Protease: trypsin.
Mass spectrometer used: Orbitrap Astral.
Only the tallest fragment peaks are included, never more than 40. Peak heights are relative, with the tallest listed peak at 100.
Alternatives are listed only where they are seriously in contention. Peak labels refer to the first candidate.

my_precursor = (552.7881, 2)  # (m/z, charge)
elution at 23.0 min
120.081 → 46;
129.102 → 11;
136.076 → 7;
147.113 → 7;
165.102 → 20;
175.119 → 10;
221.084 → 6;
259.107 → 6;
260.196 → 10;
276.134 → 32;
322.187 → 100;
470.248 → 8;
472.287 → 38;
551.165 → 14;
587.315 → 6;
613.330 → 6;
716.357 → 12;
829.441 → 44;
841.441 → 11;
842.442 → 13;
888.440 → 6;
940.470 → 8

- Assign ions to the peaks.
  y1+ 175.119
y4+ 472.287
y5+ 587.315
y6+ 716.357
y7+ 829.441
b2+ 276.134
y8-NH3+ 940.470
y8-H2O++ 470.248
b2-NH3+ 259.107
imm(F) 120.081

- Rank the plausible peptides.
  1. FQLEDPVTR - 99%

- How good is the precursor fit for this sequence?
  That is an error of +0.5 ppm, since the calculated m/z is 552.7878.